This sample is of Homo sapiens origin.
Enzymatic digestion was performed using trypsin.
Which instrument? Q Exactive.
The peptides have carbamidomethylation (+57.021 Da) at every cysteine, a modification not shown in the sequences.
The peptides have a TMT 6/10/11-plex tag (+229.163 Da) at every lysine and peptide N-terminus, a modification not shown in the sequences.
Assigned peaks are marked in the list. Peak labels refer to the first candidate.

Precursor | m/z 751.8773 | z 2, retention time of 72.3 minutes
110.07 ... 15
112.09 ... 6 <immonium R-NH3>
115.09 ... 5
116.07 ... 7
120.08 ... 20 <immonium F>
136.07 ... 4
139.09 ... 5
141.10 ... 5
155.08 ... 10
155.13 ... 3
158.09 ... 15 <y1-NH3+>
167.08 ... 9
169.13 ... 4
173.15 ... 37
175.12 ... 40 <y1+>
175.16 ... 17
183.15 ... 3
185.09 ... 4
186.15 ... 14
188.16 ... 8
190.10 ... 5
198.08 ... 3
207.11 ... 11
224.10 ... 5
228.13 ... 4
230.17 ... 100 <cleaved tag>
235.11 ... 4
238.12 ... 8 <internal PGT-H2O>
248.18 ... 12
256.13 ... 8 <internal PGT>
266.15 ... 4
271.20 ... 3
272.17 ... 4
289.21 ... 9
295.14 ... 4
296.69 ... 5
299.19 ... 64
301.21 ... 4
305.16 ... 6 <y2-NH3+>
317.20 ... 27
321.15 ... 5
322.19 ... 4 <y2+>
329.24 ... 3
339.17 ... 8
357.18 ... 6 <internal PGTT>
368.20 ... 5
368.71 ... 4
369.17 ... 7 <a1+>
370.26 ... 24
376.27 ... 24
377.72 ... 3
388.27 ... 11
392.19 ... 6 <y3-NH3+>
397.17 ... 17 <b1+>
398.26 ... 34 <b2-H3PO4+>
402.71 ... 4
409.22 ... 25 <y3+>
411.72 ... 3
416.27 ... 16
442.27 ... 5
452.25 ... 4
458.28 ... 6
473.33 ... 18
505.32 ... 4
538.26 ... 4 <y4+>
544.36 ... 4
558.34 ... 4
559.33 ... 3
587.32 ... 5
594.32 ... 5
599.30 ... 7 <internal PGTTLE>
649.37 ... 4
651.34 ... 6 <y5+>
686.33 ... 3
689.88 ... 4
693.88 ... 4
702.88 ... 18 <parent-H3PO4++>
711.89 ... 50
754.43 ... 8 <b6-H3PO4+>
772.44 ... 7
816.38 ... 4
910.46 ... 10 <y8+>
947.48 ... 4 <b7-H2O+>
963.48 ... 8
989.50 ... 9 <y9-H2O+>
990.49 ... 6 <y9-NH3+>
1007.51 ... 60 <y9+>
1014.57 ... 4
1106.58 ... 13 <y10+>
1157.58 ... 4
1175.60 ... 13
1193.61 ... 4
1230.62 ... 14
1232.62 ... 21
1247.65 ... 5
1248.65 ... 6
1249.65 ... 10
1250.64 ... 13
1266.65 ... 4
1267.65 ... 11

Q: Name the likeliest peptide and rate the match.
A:
1) S(ph)VPGTTLESFR [secure]

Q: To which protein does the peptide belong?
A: Rho guanine nucleotide exchange factor 28 (ARHGEF28, Q8N1W1), residues 758 to 768.

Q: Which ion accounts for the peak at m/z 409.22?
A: m/z: 409.22 | Ion: y3+ | Description: the last 3 residues (SFR), charge 1+